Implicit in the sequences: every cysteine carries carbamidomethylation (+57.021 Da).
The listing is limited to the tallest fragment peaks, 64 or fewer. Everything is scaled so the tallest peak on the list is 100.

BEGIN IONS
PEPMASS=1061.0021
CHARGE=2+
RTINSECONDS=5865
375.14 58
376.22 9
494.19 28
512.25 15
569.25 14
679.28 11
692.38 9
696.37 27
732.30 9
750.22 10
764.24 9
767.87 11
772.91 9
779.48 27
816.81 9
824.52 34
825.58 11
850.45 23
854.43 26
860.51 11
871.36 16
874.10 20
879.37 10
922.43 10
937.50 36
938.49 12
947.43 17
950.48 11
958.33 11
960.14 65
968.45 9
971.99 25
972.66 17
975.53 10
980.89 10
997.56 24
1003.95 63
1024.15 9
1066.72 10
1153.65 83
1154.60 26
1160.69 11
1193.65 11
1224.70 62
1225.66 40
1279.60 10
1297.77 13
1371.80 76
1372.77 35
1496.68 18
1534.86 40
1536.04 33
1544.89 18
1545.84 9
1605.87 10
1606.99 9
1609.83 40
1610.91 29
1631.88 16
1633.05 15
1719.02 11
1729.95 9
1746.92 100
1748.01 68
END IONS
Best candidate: DSPDTAYFASELKALHPVC (firm, 99%)
Modifications: only the fixed ones; Molecular formula: C94H141N23O31S; Share of listed intensity explained: 77%; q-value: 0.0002; Protein: Probable asparagine synthetase [glutamine-hydrolyzing] (asn1, P78753); Location: 153-171; Protein's organism: Schizosaccharomyces pombe; Neutral mass: 2119.990 Da; Order not fixed by the main ion series: P3-T5, P17-V18
Identified fragments: 375.14 [y3]; 376.22 [y3 iso1]; 494.19 [y4-H2O]; 512.25 [y4]; 569.25 [b6-H2O]; 696.37 [y6]; 732.30 [b7-H2O]; 750.22 [b7]; 767.87 [y13 2+]; 824.52 [y7]; 825.58 [y7 iso1]; 874.10 [b16 2+]; 879.37 [b8-H2O]; 937.50 [y8]; 938.49 [y8 iso1]; 950.48 [b9-H2O]; 960.14 [y17 2+]; 968.45 [b9]; 971.99 [b18 2+]; 1003.95 [y18 2+]; 1066.72 [y9]; 1153.65 [y10]; 1154.60 [y10 iso1]; 1224.70 [y11]; 1225.66 [y11 iso1]; 1279.60 [b12-H2O]; 1371.80 [y12]; 1372.77 [y12 iso1]; 1496.68 [b14]; 1534.86 [y13]; 1536.04 [y13 iso1]; 1605.87 [y14]; 1606.99 [y14 iso1]; 1609.83 [b15]; 1610.91 [b15 iso1]; 1729.95 [b16-NH3]; 1746.92 [b16]; 1748.01 [b16 iso1]

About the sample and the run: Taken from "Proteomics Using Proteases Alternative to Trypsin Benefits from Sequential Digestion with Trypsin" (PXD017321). Material from Schizosaccharomyces pombe OY26 was analysed. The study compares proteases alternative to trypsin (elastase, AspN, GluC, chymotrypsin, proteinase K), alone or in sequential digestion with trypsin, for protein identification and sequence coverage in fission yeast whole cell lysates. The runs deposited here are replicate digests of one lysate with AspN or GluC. The sample: strain: oy26; material: whole cell lysate; extract: in-gel digest with AspN. The enzyme used for digestion was Asp-N. Peptides were fragmented with CID and the spectra were recorded on LTQ Orbitrap Elite. Fragment masses are of low resolution, good to about 0.5 m/z.